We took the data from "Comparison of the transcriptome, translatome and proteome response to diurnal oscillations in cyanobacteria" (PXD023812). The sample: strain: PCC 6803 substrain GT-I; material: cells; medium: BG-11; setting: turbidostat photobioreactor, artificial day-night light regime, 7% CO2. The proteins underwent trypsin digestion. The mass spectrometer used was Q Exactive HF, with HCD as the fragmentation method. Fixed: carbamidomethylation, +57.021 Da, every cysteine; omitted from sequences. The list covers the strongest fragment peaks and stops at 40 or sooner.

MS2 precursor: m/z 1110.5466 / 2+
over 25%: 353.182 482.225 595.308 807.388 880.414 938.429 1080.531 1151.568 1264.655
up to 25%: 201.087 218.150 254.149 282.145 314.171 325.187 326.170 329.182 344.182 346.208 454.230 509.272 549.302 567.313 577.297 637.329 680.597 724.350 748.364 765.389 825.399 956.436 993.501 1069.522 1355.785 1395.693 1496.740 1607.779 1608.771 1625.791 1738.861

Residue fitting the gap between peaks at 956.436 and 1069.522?
Taking the difference yields 113.086, in agreement with leucine or isoleucine (L/I), residue mass 113.084.

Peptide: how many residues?
20 residues long.

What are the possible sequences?
(-17.03)-QGLAEIETMIASLDQQYQAK (99%)

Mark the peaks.
| m/z | ion |
|---|---|
| 201.087 | internal AE |
| 218.150 | y2 |
| 254.149 | a3 |
| 282.145 | b3 |
| 314.171 | internal LAE |
| 325.187 | a4 |
| 326.170 | internal IET-18 |
| 329.182 | y3-17 |
| 344.182 | internal IET |
| 346.208 | y3 |
| 353.182 | b4 |
| 454.230 | a5 |
| 482.225 | b5 |
| 509.272 | y4 |
| 567.313 | a6 |
| 577.297 | b6-18 |
| 595.308 | b6 |
| 637.329 | y5 |
| 724.350 | b7 |
| 748.364 | y6-17 |
| 765.389 | y6 |
| 807.388 | b8-18 |
| 825.399 | b8 |
| 880.414 | y7 |
| 938.429 | b9-18 |
| 956.436 | b9 |
| 993.501 | y8 |
| 1069.522 | b10 |
| 1080.531 | y9 |
| 1151.568 | y10 |
| 1264.655 | y11 |
| 1395.693 | y12 |
| 1496.740 | y13 |
| 1607.779 | y14-18 |
| 1625.791 | y14 |
| 1738.861 | y15 |

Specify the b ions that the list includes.
b3, b4, b5, b6, b7, b8, b9 and b10.

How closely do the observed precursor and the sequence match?
Calc. m/z 1110.5463, error +0.3 ppm.

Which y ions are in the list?
y2, y3, y4, y5, y6, y7, y8, y9, y10, y11, y12, y13, y14 and y15.

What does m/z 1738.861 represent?
At m/z 1738.861: y15, corresponding to the last 15 residues (IETMIASLDQQYQAK), charge 1+.